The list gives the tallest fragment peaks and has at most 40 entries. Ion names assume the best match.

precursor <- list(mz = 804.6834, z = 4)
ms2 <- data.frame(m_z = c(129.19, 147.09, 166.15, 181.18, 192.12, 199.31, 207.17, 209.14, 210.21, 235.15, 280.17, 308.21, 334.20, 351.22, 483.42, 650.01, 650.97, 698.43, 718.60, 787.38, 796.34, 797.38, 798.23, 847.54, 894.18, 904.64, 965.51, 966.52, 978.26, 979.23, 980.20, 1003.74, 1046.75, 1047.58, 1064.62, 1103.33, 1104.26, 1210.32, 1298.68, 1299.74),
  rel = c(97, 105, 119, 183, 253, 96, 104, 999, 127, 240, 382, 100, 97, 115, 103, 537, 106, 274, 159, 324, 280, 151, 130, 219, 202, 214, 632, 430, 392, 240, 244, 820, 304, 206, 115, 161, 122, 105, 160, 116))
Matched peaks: y1 = 147.09, y8 = 965.51, y8(2+) = 483.42, y9 = 1064.62, y11 = 1298.68, y11(2+) = 650.01, y16(2+) = 904.64, y17(2+) = 978.26, y18(2+) = 1046.75, y19(2+) = 1103.33, y21(2+) = 1210.32, b2 = 209.14, b3 = 280.17, b4 = 351.22, y1-H2O = 129.19, b2-NH3 = 192.12, a2 = 181.18, y8+i = 966.52, y11+i = 1299.74
Top candidate: AHAASVFLTLLHFDSPPIPHVPHRGELEK
Estimated probability: 90%
Modifications: none
Elemental formula: C149H227N41O39
Calculated mass: 3214.7040 Da
Intensity explained: 55%
Bonds covered: 12 of 28
Protein: Tubulin-specific chaperone D (TBCD, Q9BTW9)
Precursor neutral mass: 3214.704 Da

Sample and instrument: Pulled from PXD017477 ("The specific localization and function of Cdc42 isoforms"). The origin of the sample is Homo sapiens. Conditions of this sample: strain: HEK; material: cell lysate; extract: GFP-Trap immunoprecipitation, on-bead trypsin/LysC digest; time: 2 days after transfection. Proteolysis: trypsin. How were the spectra acquired? On Orbitrap Fusion, using HCD. The fragment scans are low resolution (about ±0.5 m/z).